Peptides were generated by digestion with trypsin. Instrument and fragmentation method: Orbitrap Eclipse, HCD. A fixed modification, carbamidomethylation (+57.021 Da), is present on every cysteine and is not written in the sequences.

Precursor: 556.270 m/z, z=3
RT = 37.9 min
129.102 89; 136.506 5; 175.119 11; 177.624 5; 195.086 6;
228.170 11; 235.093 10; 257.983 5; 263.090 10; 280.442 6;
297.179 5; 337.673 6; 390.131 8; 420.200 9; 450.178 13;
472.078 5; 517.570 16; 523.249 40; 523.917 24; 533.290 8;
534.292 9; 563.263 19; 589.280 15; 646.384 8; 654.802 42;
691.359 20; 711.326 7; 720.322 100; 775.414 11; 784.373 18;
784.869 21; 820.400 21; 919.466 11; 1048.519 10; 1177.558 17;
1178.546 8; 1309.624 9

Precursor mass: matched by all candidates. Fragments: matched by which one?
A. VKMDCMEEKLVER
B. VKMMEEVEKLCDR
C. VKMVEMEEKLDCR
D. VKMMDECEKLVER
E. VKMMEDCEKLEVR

B, which is VKMMEEVEKLCDR. Matched b and y fragment ions: 5 for A, 13 for B, 9 for C, 7 for D and 8 for E.

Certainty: high
Ions assigned:
m/z 175.119: y1
m/z 450.178: y3
m/z 563.263: y4
m/z 691.359: y5
m/z 820.400: y6
m/z 919.466: y7
m/z 1048.519: y8
m/z 1177.558: y9
m/z 589.280: y9++
m/z 654.802: y10++
m/z 720.322: y11++
m/z 784.373: y12++
m/z 523.249: y12+++
m/z 228.170: b2
m/z 337.673: y5-NH3++
m/z 711.326: y11-H2O++
m/z 235.093: internal MM-CO
m/z 263.090: internal MM
m/z 390.131: internal MEE
m/z 784.869: y12++ isotope